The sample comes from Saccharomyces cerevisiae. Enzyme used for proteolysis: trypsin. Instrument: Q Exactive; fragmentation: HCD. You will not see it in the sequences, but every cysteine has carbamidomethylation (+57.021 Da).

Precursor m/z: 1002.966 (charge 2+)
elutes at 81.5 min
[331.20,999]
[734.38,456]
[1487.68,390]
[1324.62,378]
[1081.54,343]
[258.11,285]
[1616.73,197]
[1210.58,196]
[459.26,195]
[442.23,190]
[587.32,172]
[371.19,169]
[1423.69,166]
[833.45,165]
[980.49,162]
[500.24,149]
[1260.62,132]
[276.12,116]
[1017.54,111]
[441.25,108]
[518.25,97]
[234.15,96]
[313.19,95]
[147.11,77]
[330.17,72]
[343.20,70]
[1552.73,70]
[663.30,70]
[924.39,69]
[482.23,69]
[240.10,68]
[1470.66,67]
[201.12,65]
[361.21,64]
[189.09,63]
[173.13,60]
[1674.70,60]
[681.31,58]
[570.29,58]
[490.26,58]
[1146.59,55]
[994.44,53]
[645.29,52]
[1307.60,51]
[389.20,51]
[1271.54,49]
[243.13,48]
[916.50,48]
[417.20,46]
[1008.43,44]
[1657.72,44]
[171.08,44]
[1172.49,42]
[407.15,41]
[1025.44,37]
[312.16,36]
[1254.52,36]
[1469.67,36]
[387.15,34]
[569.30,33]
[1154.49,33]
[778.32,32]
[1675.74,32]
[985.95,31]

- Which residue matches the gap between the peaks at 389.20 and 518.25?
  The interval measures 129.05 and matches glutamate (E), residue mass 129.04.

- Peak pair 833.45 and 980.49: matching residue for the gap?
  A difference of 147.04 is observed; it matches methionine (M) with oxidation, residue mass 147.04.

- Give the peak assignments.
  331.20 is y3 | 734.38 is y6 | 1487.68 is y12 | 1324.62 is y11 | 1081.54 is y9 | 258.11 is b3-H2O | 1616.73 is y13 | 1210.58 is y10 | 459.26 is y4 | 442.23 is y4-NH3 | 587.32 is y5 | 371.19 is b4-H2O | 1423.69 is y12-CH4SO | 833.45 is y7 | 980.49 is y8 | 500.24 is b5-H2O | 1260.62 is y11-CH4SO | 276.12 is b3 | 441.25 is y4-H2O | 518.25 is b5 | 234.15 is y2 | 313.19 is y3-H2O | 147.11 is y1 | 330.17 is int(SLE) | 1552.73 is y13-CH4SO | 663.30 is b6-H2O | 924.39 is b8 | 1470.66 is y12-NH3 | 201.12 is int(SL) | 361.21 is a4 | 189.09 is b2 | 173.13 is int(SL-CO) | 681.31 is b6 | 570.29 is y5-NH3 | 994.44 is parent-NH3 2+ | 1307.60 is y11-NH3 | 389.20 is b4 | 1271.54 is b11 | 243.13 is int(LE) | 417.20 is int(SSLE) | 1657.72 is b14-NH3 | 171.08 is b2-H2O | 1172.49 is b10 | 407.15 is int(EYN) | 1025.44 is b9 | 312.16 is int(SLE-H2O) | 1254.52 is b11-NH3 | 1469.67 is y12-H2O | 569.30 is y5-H2O | 778.32 is b7-NH3

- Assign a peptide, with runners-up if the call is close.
  1) TSSLEYNETM[Oxidation]VFQQPSK (0.99)